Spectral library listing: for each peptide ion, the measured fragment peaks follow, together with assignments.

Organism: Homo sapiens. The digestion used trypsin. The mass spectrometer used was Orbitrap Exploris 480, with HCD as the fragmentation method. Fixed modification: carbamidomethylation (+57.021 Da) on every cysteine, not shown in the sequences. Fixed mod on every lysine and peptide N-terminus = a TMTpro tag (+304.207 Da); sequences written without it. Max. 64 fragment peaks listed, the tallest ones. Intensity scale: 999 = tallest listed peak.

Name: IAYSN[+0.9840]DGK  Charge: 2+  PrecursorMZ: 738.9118
{418.298, 999} <b1+>
{305.214, 986} <whole tag>
{508.340, 899} <y2+>
{230.170, 898}
{323.224, 831}
{1321.701, 817}
{171.076, 695}
{175.119, 665}
{623.368, 661} <y3+>
{1315.678, 625}
{390.303, 607} <a1+>
{451.319, 578} <y1+>
{1059.526, 556} <y7+>
{1320.700, 531}
{854.456, 518} <b5+>
{489.333, 454} <b2+>
{110.071, 424}
{1319.698, 424}
{120.081, 401}
{233.179, 393}
{652.397, 380} <b3+>
{475.318, 367}
{825.425, 352} <y5+>
{969.485, 351} <b6+>
{388.288, 347}
{988.494, 293} <y6+>
{143.081, 272}
{232.176, 261}
{155.081, 219}
{362.235, 204}
{626.348, 197}
{136.075, 188} <immonium Y>
{138.055, 171}
{116.070, 162}
{226.118, 160}
{729.906, 148} <parent-H2O++>
{212.103, 145}
{1172.608, 144}
{595.374, 142}
{1247.656, 141}
{716.424, 138}
{984.473, 134}
{280.690, 128}
{1161.953, 126}
{115.086, 125}
{179.169, 118}
{629.354, 111}
{329.193, 109}
{1044.528, 107}
{284.159, 107}
{705.363, 106}
{548.368, 104}
{176.159, 104}
{541.267, 102}
{376.251, 101}
{173.128, 100}
{297.179, 99}
{577.787, 99}
{908.485, 98}
{1254.642, 96}
{169.133, 96}
{248.194, 96}
{509.281, 96}
{1026.512, 95} <b7+>
Est. probability: 99%

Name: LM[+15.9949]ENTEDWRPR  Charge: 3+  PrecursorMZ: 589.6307
{307.679, 999} <y4++>
{568.298, 915} <parent-CH4SO+++>
{1021.629, 388}
{614.351, 361} <y4+>
{1019.628, 313}
{774.384, 302}
{272.171, 290} <y2+>
{418.298, 245} <b1+>
{175.119, 214} <y1+>
{597.325, 190} <y4-NH3+>
{773.883, 185}
{771.875, 175}
{1089.536, 154} <b7-CH4SO+>
{305.214, 144} <whole tag>
{1023.634, 128}
{230.170, 120}
{712.351, 117} <y5-NH3+>
{537.260, 107} <y8++>
{390.303, 105} <a1+>
{1268.568, 103}
{1017.614, 101}
{771.377, 101}
{544.939, 101}
{841.392, 96} <y6-NH3+>
{630.377, 88} <b3-CH4SO+>
{451.319, 86}
{942.442, 82} <y7-NH3+>
{744.419, 81} <b4-CH4SO+>
{110.071, 80}
{159.091, 77} <immonium W>
{458.250, 75}
{501.335, 74} <b2-CH4SO+>
{323.225, 74}
{643.299, 70}
{411.246, 68} <y3-NH3+>
{539.621, 68}
{765.874, 67}
{630.290, 66}
{112.087, 61} <immonium R-NH3>
{120.081, 61}
{299.166, 60} <y4-NH3++>
{1056.483, 59} <y8-NH3+>
{1185.525, 56} <y9-NH3+>
{540.603, 56}
{729.377, 56} <y5+>
{562.295, 54}
{567.965, 54}
{765.377, 53}
{657.795, 52}
{565.334, 52} <b2+>
{592.777, 52} <y9-H2O++>
{136.076, 51}
{365.193, 51} <y5++>
{520.932, 49}
{601.782, 49} <y9++>
{716.362, 48}
{255.145, 47} <y2-NH3+>
{290.653, 45}
{694.378, 45} <b3+>
{1285.593, 43} <y10-CH4SO+>
{806.883, 43}
{388.288, 43}
{404.283, 41}
{276.216, 41}
Est. probability: 99%

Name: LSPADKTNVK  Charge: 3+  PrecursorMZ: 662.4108
{913.044, 999}
{915.051, 955}
{914.549, 782}
{451.319, 661} <y1+>
{912.544, 643}
{418.298, 618} <b1+>
{230.170, 611}
{305.214, 509} <whole tag>
{505.330, 483} <b2+>
{788.445, 471} <b5+>
{599.393, 422} <y5++>
{740.951, 381} <y8++>
{1672.978, 380}
{1664.944, 379}
{1024.515, 358}
{1674.981, 348}
{784.467, 334} <y9++>
{358.195, 326}
{400.703, 323}
{1670.966, 286}
{233.180, 280}
{1666.949, 262}
{718.415, 252} <b8++>
{765.478, 244} <y4+>
{1662.948, 237}
{841.009, 211}
{390.303, 206} <a1+>
{323.224, 199}
{734.436, 194}
{232.176, 183}
{1668.971, 178}
{817.472, 175} <int(PADKT)>
{664.430, 172} <y3+>
{878.531, 172}
{550.388, 171} <y2+>
{767.956, 168} <b9++>
{372.193, 164}
{283.139, 163}
{110.071, 162}
{1676.987, 160}
{388.286, 154}
{175.118, 131}
{416.248, 123}
{1037.642, 122}
{656.907, 117} <y6++>
{610.877, 111} <b6++>
{874.493, 109}
{1324.771, 108}
{1042.660, 103}
{605.322, 94}
{905.541, 94}
{800.401, 92}
{1320.759, 90}
{420.240, 88}
{1088.513, 88}
{179.169, 88}
{831.490, 87}
{742.383, 87}
{1041.660, 87}
{621.388, 86}
{904.033, 85}
{1323.771, 84}
{1036.641, 83}
{1411.807, 82}
Est. probability: 99%

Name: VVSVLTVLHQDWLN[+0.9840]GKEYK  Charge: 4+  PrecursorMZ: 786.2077
{110.071, 999} <immonium H>
{616.877, 726} <y5++>
{689.450, 711} <b4+>
{674.390, 628} <y6++>
{885.570, 518} <b6-H2O+>
{903.581, 510} <b6+>
{802.534, 503} <b5+>
{984.639, 467} <b7-H2O+>
{748.442, 460} <b11++>
{443.289, 447}
{1115.734, 424} <b8+>
{881.484, 367} <y9++>
{590.382, 340} <b3+>
{1014.043, 332} <y11++>
{404.282, 305} <b1+>
{823.971, 288} <y8++>
{945.514, 283} <y10++>
{730.932, 260} <y7++>
{452.294, 249}
{994.562, 237}
{503.350, 224} <b2+>
{492.823, 222}
{1002.650, 221} <b7+>
{1072.611, 216}
{451.319, 207} <y1+>
{937.001, 189} <y10-NH3++>
{614.381, 188} <y2+>
{1232.747, 181} <y5+>
{1347.774, 178} <y6+>
{230.170, 174}
{233.180, 161}
{955.536, 159} <b14++>
{266.124, 155} <int(HQ)>
{676.365, 152} <y11+++>
{690.929, 149} <b10++>
{401.771, 148}
{1077.630, 147}
{1071.611, 147}
{1187.637, 146}
{626.900, 145} <b9++>
{671.439, 132} <b4-H2O+>
{336.223, 131}
{795.340, 127}
{381.151, 126} <int(HQD)>
{305.214, 123} <whole tag>
{743.424, 119} <y3+>
{994.229, 118}
{635.412, 117}
{1070.587, 112} <y12++>
{680.313, 111}
{827.484, 109}
{251.150, 108} <int(LH)>
{1186.638, 107}
{1192.657, 103}
{572.371, 101} <b3-H2O+>
{841.481, 95} <b12++>
{197.128, 94}
{1075.624, 85}
{898.022, 83} <b13++>
{616.375, 79}
{782.202, 78}
{155.092, 78}
{376.287, 73} <a1+>
{936.506, 71} <y10-H2O++>
Est. probability: 99%